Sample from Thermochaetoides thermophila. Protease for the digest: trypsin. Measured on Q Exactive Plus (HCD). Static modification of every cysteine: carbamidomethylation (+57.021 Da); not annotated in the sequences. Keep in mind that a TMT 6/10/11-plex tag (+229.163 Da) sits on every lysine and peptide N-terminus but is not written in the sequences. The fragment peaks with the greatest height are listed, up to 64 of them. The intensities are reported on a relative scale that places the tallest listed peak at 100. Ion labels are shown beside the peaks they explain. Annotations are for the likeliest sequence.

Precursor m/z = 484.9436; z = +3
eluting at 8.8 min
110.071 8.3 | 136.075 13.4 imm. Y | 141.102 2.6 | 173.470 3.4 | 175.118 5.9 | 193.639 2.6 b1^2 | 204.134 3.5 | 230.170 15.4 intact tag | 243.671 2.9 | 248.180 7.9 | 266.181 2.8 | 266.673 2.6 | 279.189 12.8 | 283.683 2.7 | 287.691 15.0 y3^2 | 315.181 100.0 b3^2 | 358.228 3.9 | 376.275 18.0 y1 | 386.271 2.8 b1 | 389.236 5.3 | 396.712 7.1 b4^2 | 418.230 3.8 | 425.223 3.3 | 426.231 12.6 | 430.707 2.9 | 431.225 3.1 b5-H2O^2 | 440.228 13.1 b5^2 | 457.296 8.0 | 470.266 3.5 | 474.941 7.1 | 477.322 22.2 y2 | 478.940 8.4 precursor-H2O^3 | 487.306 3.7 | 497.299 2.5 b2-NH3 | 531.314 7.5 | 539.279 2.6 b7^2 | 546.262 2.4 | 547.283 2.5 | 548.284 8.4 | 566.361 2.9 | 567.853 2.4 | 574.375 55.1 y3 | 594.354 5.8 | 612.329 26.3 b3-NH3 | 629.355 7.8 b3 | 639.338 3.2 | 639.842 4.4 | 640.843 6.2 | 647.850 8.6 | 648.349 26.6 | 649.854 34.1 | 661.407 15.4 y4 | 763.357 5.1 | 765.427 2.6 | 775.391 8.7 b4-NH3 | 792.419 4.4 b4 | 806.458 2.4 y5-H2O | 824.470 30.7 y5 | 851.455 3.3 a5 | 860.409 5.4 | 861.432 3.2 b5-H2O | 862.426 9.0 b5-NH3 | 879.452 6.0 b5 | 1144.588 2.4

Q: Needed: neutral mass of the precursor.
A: Taking the proton mass 1.00728 off the m/z and then multiplying by 3 gives 1451.809 Da.

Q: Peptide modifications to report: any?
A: Modifications to report: none.

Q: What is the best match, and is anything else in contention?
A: RQDYSPTK, 0.99

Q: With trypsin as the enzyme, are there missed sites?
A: After R1; 1 in total.

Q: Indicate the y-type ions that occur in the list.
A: y1, y2, y3, y4 and y5.

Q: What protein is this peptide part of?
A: Uncharacterized protein (CTHT_0073780, G0SHY1, Chaetomium thermophilum), residues 156 to 163.

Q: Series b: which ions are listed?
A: b1, b3, b4, b5 and b7.